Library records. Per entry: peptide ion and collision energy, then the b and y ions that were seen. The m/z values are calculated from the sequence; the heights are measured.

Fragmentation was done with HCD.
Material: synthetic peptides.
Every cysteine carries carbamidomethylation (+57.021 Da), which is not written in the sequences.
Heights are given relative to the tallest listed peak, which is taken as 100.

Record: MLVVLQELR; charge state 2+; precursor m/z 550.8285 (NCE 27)
<pre>
- 175.119 | 3 "y(1)",
- 245.132 | 78 "b(2)",
- 288.203 | 6 "y(2)",
- 329.698 | 3 "y(5)^2",
- 344.200 | 40 "b(3)",
- 379.232 | 2 "y(6)^2",
- 417.246 | 7 "y(3)",
- 428.766 | 7 "y(7)^2",
- 443.269 | 10 "b(4)",
- 485.308 | 2 "y(8)^2",
- 545.304 | 30 "y(4)",
- 556.353 | 2 "b(5)",
- 658.388 | 67 "y(5)",
- 684.411 | 1 "b(6)",
- 757.457 | 90 "y(6)",
- 813.454 | 1 "b(7)",
- 856.525 | 100 "y(7)",
- 969.609 | 13 "y(8)"
</pre>

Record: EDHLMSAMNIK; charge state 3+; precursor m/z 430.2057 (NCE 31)
<pre>
- 147.113 | 44 "y(1)",
- 253.144 | 2 "y(4)^2",
- 260.197 | 36 "y(2)",
- 288.662 | 3 "y(5)^2",
- 374.240 | 57 "y(3)",
- 382.136 | 73 "b(3)",
- 495.220 | 36 "b(4)",
- 505.280 | 100 "y(4)",
- 576.317 | 59 "y(5)",
- 626.260 | 10 "b(5)",
- 663.349 | 61 "y(6)",
- 713.292 | 5 "b(6)",
- 784.329 | 3 "b(7)",
- 794.390 | 6 "y(7)",
- 907.474 | 3 "y(8)"
</pre>

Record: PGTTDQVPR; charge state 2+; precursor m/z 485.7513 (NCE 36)
<pre>
- 155.081 | 36 "b(2)",
- 175.119 | 8 "y(1)",
- 256.129 | 11 "b(3)",
- 272.172 | 31 "y(2)",
- 357.177 | 2 "b(4)",
- 358.190 | 1 "y(6)^2",
- 371.240 | 11 "y(3)",
- 472.204 | 6 "b(5)",
- 499.299 | 59 "y(4)",
- 600.262 | 2 "b(6)",
- 614.326 | 29 "y(5)",
- 699.331 | 1 "b(7)",
- 715.373 | 34 "y(6)",
- 816.421 | 37 "y(7)",
- 873.442 | 100 "y(8)"
</pre>

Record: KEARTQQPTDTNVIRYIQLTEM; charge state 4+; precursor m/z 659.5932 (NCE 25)
<pre>
- 150.058 | 100 "y(1)",
- 279.101 | 26 "y(2)",
- 380.149 | 15 "y(3)",
- 421.728 | 7 "b(7)^2",
- 493.233 | 9 "y(4)",
- 520.778 | 7 "b(9)^2",
- 578.291 | 27 "b(10)^2",
- 580.311 | 7 "b(15)^3",
- 628.815 | 13 "b(11)^2",
- 634.666 | 25 "b(16)^3",
- 672.360 | 36 "b(17)^3",
- 685.837 | 24 "b(12)^2",
- 715.047 | 91 "b(18)^3",
- 734.375 | 8 "y(6)",
- 735.371 | 18 "b(13)^2",
- 752.741 | 25 "b(19)^3",
- 786.424 | 15 "b(20)^3",
- 842.448 | 16 "b(7)",
- 951.495 | 7 "b(16)^2",
- 1008.037 | 20 "b(17)^2",
- 1040.548 | 8 "b(9)",
- 1072.066 | 23 "b(18)^2",
- 1128.608 | 8 "b(19)^2",
- 1155.575 | 9 "b(10)"
</pre>

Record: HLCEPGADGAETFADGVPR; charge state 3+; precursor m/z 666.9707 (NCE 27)
<pre>
- 175.119 | 14 "y(1)",
- 272.172 | 68 "y(2)",
- 383.171 | 16 "b(7)^2",
- 428.262 | 38 "y(4)",
- 469.195 | 31 "b(9)^2",
- 504.714 | 16 "b(10)^2",
- 540.224 | 35 "b(4)",
- 543.289 | 41 "y(5)",
- 569.235 | 13 "b(11)^2",
- 614.326 | 100 "y(6)",
- 694.298 | 23 "b(6)",
- 761.394 | 57 "y(7)",
- 765.335 | 25 "b(7)",
- 862.442 | 56 "y(8)",
- 880.362 | 23 "b(8)",
- 937.383 | 50 "b(9)",
- 991.484 | 28 "y(9)",
- 1008.420 | 28 "b(10)",
- 1137.463 | 26 "b(11)"
</pre>

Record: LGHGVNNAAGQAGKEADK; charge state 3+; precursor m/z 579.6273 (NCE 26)
<pre>
- 147.113 | 3 "y(1)",
- 171.113 | 1 "b(2)",
- 262.140 | 1 "y(2)",
- 308.172 | 7 "b(3)",
- 324.172 | 1 "y(6)^2",
- 333.177 | 2 "y(3)",
- 346.677 | 2 "b(7)^2",
- 359.690 | 4 "y(7)^2",
- 365.193 | 1 "b(4)",
- 382.196 | 8 "b(8)^2",
- 417.714 | 3 "b(9)^2",
- 423.719 | 2 "y(8)^2",
- 446.225 | 1 "b(10)^2",
- 452.230 | 6 "y(9)^2",
- 462.219 | 1 "y(4)",
- 464.262 | 2 "b(5)",
- 487.749 | 3 "y(10)^2",
- 510.254 | 2 "b(11)^2",
- 523.267 | 36 "y(11)^2",
- 545.773 | 2 "b(12)^2",
- 574.284 | 12 "b(13)^2",
- 578.305 | 1 "b(6)",
- 580.289 | 100 "y(12)^2",
- 590.314 | 1 "y(5)",
- 637.310 | 3 "y(13)^2",
- 638.331 | 1 "b(14)^2",
- 647.336 | 8 "y(6)",
- 686.844 | 3 "y(14)^2",
- 692.347 | 3 "b(7)",
- 702.853 | 2 "b(15)^2",
- 715.355 | 19 "y(15)^2",
- 718.373 | 8 "y(7)",
- 738.371 | 1 "b(16)^2",
- 763.385 | 4 "b(8)",
- 783.885 | 1 "y(16)^2",
- 795.885 | 5 "b(17)^2",
- 812.395 | 1 "y(17)^2",
- 834.422 | 4 "b(9)",
- 846.432 | 2 "y(8)",
- 891.443 | 2 "b(10)",
- 903.453 | 10 "y(9)",
- 974.490 | 6 "y(10)",
- 1019.502 | 1 "b(11)",
- 1090.539 | 1 "b(12)"
</pre>

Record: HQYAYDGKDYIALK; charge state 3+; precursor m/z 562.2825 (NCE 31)
<pre>
- 147.113 | 92 "y(1)",
- 260.197 | 40 "y(2)",
- 266.125 | 74 "b(2)",
- 331.234 | 28 "y(3)",
- 425.755 | 12 "y(7)^2",
- 429.188 | 22 "b(3)",
- 444.318 | 10 "y(4)",
- 454.266 | 100 "y(8)^2",
- 482.220 | 2 "b(8)^2",
- 500.225 | 53 "b(4)",
- 511.779 | 16 "y(9)^2",
- 539.733 | 25 "b(9)^2",
- 593.311 | 16 "y(10)^2",
- 607.381 | 23 "y(5)",
- 621.265 | 27 "b(10)^2",
- 628.830 | 14 "y(11)^2",
- 663.289 | 26 "b(5)",
- 677.807 | 10 "b(11)^2",
- 710.361 | 35 "y(12)^2",
- 713.325 | 13 "b(12)^2",
- 722.408 | 64 "y(6)",
- 769.867 | 4 "b(13)^2",
- 774.391 | 16 "y(13)^2",
- 778.315 | 49 "b(6)",
- 835.337 | 14 "b(7)",
- 850.503 | 5 "y(7)",
- 907.525 | 12 "y(8)",
- 963.432 | 5 "b(8)",
- 1022.552 | 13 "y(9)",
- 1185.615 | 5 "y(10)",
- 1256.652 | 5 "y(11)"
</pre>

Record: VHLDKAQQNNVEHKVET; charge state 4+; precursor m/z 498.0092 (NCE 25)
<pre>
- 120.066 | 23 "y(1)",
- 237.135 | 53 "b(2)",
- 249.108 | 2 "y(2)",
- 297.174 | 1 "b(5)^2",
- 307.169 | 10 "y(5)^2",
- 332.692 | 2 "b(6)^2",
- 345.517 | 1 "b(9)^3",
- 348.177 | 1 "y(3)",
- 350.219 | 6 "b(3)",
- 357.181 | 1 "y(9)^3",
- 371.690 | 3 "y(6)^2",
- 383.532 | 6 "b(10)^3",
- 396.722 | 1 "b(7)^2",
- 416.555 | 3 "b(11)^3",
- 421.224 | 4 "y(7)^2",
- 442.553 | 1 "y(11)^3",
- 459.569 | 1 "b(12)^3",
- 460.751 | 1 "b(8)^2",
- 465.246 | 2 "b(4)",
- 466.232 | 2 "y(12)^3",
- 476.271 | 7 "y(4)",
- 478.246 | 2 "y(8)^2",
- 505.255 | 3 "b(13)^3",
- 508.930 | 5 "y(13)^3",
- 517.773 | 8 "b(9)^2",
- 535.267 | 2 "y(9)^2",
- 547.273 | 12 "y(14)^3",
- 547.953 | 11 "b(14)^3",
- 574.794 | 32 "b(10)^2",
- 580.976 | 7 "b(15)^3",
- 584.967 | 100 "y(15)^3",
- 593.341 | 2 "b(5)",
- 599.297 | 3 "y(10)^2",
- 613.330 | 19 "y(5)",
- 623.990 | 27 "b(16)^3",
- 624.328 | 32 "b(11)^2",
- 630.654 | 15 "y(16)^3",
- 663.326 | 2 "y(11)^2",
- 688.849 | 2 "b(12)^2",
- 698.844 | 3 "y(12)^2",
- 742.373 | 11 "y(6)",
- 757.379 | 1 "b(13)^2",
- 762.892 | 1 "y(13)^2",
- 820.405 | 1 "y(14)^2",
- 821.426 | 1 "b(14)^2",
- 841.441 | 1 "y(7)"
</pre>

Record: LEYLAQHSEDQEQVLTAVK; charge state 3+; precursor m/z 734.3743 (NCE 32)
<pre>
- 147.113 | 23 "y(1)",
- 243.134 | 100 "b(2)",
- 246.181 | 10 "y(2)",
- 317.218 | 12 "y(3)",
- 406.197 | 18 "b(3)",
- 418.266 | 22 "y(4)",
- 519.281 | 6 "b(4)",
- 531.350 | 17 "y(5)",
- 630.419 | 12 "y(6)",
- 718.377 | 3 "b(6)",
- 722.323 | 3 "b(12)^2",
- 742.373 | 18 "y(13)^2",
- 758.477 | 6 "y(7)",
- 786.352 | 3 "b(13)^2",
- 806.402 | 4 "y(14)^2",
- 841.921 | 12 "y(15)^2",
- 887.520 | 8 "y(8)",
- 898.463 | 7 "y(16)^2",
- 979.995 | 21 "y(17)^2",
- 1015.578 | 4 "y(9)",
- 1044.516 | 6 "y(18)^2",
- 1130.605 | 4 "y(10)",
- 1186.537 | 4 "b(10)",
- 1259.648 | 6 "y(11)",
- 1314.596 | 3 "b(11)",
- 1346.680 | 11 "y(12)",
- 1483.739 | 5 "y(13)"
</pre>